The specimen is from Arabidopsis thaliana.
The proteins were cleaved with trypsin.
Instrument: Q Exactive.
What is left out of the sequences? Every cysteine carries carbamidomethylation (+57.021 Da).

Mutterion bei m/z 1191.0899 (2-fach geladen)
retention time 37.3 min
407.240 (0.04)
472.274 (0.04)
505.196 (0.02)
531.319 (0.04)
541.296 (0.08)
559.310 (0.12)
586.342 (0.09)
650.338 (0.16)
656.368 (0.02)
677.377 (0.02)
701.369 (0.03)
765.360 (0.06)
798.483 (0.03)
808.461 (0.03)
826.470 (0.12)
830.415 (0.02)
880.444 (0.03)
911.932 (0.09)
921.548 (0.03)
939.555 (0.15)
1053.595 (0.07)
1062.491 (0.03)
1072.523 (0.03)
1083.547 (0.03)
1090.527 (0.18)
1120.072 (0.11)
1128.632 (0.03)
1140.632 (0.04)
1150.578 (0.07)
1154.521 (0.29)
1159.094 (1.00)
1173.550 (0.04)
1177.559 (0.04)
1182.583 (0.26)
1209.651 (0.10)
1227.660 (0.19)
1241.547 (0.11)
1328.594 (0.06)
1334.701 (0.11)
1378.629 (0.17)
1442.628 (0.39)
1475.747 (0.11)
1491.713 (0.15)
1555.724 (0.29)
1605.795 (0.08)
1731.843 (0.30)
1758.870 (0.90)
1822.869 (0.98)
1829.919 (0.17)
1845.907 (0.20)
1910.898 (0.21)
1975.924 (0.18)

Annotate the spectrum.
407.240	y3
650.338	y5
765.360	y6
1154.521	y9
1241.547	y10
1328.594	y11
1442.628	y12
1555.724	y13
1822.869	y16
911.932	y16^2
472.274	b4
559.310	b5
656.368	b6
826.470	b8
939.555	b9
1053.595	b10
1140.632	b11
1227.660	b12
1731.843	b16
1090.527	y9-64
1177.559	y10-64
1378.629	y12-64
1491.713	y13-64
1758.870	y16-64
1845.907	y17-64
541.296	b5-18
808.461	b8-18
921.548	b9-18
1209.651	b12-18
1159.094	p-64^2
1182.583	p-17^2
505.196	int PYED

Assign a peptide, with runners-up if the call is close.
#1 KLTESPGLINSSPYEDGWM(+15.99)IK (confident, 99%)

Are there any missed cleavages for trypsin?
missed=1; after K1.

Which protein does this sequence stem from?
Glycine cleavage system H protein 3, mitochondrial (GDH3, Q9LQL0), residues 117 to 137; the same sequence is also encoded elsewhere (other genes: 3).